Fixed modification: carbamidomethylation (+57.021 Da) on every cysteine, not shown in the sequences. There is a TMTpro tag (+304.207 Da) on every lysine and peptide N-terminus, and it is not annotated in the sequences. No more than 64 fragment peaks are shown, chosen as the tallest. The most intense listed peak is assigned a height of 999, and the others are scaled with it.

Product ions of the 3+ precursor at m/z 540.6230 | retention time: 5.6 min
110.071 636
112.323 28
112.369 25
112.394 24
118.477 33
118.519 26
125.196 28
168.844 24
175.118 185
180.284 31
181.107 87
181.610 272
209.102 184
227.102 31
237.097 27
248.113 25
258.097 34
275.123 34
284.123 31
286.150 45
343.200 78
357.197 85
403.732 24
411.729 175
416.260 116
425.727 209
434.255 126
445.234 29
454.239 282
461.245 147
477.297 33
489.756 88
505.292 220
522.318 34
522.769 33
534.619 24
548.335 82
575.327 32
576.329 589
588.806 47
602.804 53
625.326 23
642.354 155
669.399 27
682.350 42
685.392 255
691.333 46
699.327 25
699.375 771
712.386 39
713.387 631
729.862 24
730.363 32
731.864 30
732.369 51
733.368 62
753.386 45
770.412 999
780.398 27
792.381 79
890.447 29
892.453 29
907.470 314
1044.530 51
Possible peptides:
1) EAAHHAGPELQR (99%)
Mods: only the fixed ones
Molecular formula: C63[13C]7H111N21[15N]2O21
Error: -1.8 ppm
Backbone bonds with an ion: 9 of 11
Protein: Sodium bicarbonate cotransporter 3 (SLC4A7, Q9Y6M7)
Position in protein: 566-577
Taxon: Homo sapiens
Precursor neutral mass: 1618.847 Da
Marked peaks: 110.071 imm(H), 175.118 y1, 181.107 internal AH-CO, 209.102 internal AH, 227.102 internal PE, 275.123 internal HH, 284.123 internal GPE, 286.150 y2-NH3, 357.197 b4++, 416.260 y3, 425.727 b5++, 434.255 b1, 445.234 y8-H2O++, 454.239 y8++, 461.245 b6++, 477.297 a2, 489.756 b7++, 505.292 b2, 522.769 y9++, 534.619 p-H2O+++, 548.335 a3, 576.329 b3, 602.804 b9++, 625.326 y5-NH3, 642.354 y5, 682.350 y6-NH3, 685.392 a4, 699.375 y6, 713.387 b4, 753.386 y7-NH3, 770.412 y7, 890.447 y8-NH3, 907.470 y8, 1044.530 y9

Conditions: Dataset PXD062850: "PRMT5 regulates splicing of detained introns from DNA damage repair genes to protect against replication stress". This sample is of Homo sapiens origin. The digesting enzyme was trypsin. Instrument = Orbitrap Eclipse; fragmentation = HCD.